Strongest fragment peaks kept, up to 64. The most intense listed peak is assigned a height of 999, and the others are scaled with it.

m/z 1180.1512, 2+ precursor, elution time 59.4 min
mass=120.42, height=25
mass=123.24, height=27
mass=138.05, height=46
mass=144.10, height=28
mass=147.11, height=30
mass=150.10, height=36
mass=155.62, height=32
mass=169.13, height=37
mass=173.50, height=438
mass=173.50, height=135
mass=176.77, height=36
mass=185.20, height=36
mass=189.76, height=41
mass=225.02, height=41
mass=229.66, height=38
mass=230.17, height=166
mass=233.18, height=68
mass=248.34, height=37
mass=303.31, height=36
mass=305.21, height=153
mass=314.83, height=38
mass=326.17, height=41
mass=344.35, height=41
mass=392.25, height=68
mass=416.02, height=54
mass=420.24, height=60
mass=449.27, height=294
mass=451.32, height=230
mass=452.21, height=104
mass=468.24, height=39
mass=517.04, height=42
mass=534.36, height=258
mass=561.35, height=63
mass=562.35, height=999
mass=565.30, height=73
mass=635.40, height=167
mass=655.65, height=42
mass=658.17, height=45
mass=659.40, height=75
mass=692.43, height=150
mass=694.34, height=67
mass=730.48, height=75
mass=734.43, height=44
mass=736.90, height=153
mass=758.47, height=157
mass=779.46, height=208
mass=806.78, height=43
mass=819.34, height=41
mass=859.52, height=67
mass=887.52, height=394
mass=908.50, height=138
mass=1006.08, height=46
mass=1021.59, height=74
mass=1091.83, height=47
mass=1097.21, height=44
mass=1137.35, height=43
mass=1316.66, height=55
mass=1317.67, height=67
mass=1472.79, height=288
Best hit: [+304.2071]-SGLPVEPPQEIESGPSK[+304.2071], high, 99%
Calculated mass: 2358.2928 Da
Mass error: -2.1 ppm
Intensity explained: 67%
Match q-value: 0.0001
Assigned peaks: 305.21 (cleaved tag); 326.17 (int(PVE)); 392.25 (b(1)); 449.27 (b(2)); 451.32 (y(1)); 452.21 (int(EPPQ)); 468.24 (int(PQEI)); 534.36 (a(3)); 562.35 (b(3)); 565.30 (int(PPQEI)); 635.40 (y(3)); 659.40 (b(4)); 692.43 (y(4)); 694.34 (int(PPQEIE)); 730.48 (a(5)); 736.90 (y(11)²⁺); 758.47 (b(5)); 779.46 (y(5)); 859.52 (a(6)); 887.52 (b(6)); 908.50 (y(6)); 1021.59 (y(7)); 1472.79 (y(11))

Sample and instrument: Source species: Rattus norvegicus. The sample: material: whole brain. Digestion enzyme: trypsin. The instrument was Orbitrap Fusion, and the fragmentation method was HCD.